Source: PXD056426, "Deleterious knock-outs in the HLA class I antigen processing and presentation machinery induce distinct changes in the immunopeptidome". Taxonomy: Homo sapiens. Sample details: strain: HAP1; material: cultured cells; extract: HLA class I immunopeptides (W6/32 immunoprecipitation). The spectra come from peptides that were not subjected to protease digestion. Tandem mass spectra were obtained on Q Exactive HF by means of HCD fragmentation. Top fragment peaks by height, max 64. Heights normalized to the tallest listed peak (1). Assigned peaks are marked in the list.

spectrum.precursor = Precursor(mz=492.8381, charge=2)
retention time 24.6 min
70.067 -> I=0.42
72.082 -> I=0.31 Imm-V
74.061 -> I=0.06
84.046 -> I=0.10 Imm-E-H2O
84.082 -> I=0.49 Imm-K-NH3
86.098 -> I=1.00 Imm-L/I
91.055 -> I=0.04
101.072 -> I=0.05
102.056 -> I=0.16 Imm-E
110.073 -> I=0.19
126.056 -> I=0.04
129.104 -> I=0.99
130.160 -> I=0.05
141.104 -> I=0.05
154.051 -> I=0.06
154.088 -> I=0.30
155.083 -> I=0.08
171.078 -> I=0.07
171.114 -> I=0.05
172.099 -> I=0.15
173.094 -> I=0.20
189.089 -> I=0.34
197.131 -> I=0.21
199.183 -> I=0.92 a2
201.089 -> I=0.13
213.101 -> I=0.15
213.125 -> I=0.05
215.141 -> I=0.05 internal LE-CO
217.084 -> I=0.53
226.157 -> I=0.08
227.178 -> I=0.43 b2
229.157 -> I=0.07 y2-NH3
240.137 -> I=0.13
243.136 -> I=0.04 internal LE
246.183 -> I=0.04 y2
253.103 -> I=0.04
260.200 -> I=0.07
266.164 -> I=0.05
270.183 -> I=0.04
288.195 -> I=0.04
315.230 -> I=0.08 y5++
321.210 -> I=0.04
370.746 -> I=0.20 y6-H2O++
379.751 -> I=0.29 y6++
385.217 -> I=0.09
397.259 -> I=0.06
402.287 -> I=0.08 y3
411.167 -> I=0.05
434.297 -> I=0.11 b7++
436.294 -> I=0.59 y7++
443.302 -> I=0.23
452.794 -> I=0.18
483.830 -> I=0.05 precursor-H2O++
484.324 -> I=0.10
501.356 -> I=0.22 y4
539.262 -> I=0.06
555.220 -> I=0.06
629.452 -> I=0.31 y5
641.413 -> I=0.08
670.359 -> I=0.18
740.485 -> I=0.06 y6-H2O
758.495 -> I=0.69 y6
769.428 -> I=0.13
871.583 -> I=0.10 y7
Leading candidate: LLEKVRKV
Conf.: confident
Not ruled out: none close
Calculated monoisotopic mass: 983.6492 Da; Precursor error: +12.7 ppm; Protein: Caveolae-associated protein 1 (CAVIN1, Q6NZI2); Residues: 110-117; Protein's organism: Homo sapiens; Neutral mass: 983.662 Da; Residues whose order the peaks leave open: none